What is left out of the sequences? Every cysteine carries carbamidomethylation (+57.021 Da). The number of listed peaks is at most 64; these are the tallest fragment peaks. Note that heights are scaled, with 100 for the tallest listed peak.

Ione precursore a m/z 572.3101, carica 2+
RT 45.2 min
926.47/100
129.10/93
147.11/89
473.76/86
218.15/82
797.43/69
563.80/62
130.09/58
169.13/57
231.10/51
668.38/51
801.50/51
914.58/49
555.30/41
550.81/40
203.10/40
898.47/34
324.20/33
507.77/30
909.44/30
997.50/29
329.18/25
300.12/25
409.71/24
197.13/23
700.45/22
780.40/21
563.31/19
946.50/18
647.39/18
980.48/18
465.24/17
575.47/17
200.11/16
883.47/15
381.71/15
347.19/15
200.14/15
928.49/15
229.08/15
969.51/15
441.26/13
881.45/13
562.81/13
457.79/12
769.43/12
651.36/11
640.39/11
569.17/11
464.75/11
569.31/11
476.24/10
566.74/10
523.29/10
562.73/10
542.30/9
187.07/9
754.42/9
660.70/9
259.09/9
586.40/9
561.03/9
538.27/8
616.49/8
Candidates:
* [Carbamyl]-RLQNLEEAK | 85%
* anything else | 15%
Modified residues: carbamylation on the N-terminus
Elemental formula: C47H82N16O17
Precursor mass error: +1.1 ppm
Explained intensity: 57%
Backbone bonds with an ion: 7 of 8
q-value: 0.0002
Source protein: Asparagine--tRNA ligase, cytoplasmic (LOC113503013, A0A7E5WIQ6)
Location: 97-105
Taxon: Trichoplusia ni
Observed mass: 1142.606 Da
Order not shown by the fragments: L2-Q3
Ions assigned: y(1) at 147.11 | y(2) at 218.15 | y(3) at 347.19 | y(4) at 476.24 | b(1) at 200.11 | b(3) at 441.26 | b(4) at 555.30 | b(5) at 668.38 | b(6) at 797.43 | b(7) at 926.47 | b(8) at 997.50 | y(1)-H2O at 129.10 | y(1)-NH3 at 130.09 | y(2)-H2O at 200.14 | y(3)-H2O at 329.18 | b(4)-NH3 at 538.27 | b(5)-NH3 at 651.36 | b(6)-NH3 at 780.40 | b(7)-NH3 at 909.44 | b(8)-NH3 at 980.48 | a(5) at 640.39 | a(6) at 769.43 | a(7) at 898.47 | a(8) at 969.51 | precursor-H2O++ at 563.31 | precursor-NH3++ at 563.80 | internal-EE-CO at 231.10 | internal-EE at 259.09

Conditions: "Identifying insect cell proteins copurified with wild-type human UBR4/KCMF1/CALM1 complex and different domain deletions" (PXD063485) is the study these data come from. The material is from Trichoplusia ni. Recorded for this sample: strain: High Five cells; material: purified recombinant human UBR4/KCMF1/CALM1 complex with copurified insect proteins; extract: HisTrap affinity and size-exclusion purification. Enzyme: trypsin. The mass spectrometer used was Orbitrap Exploris 480, with HCD as the fragmentation method.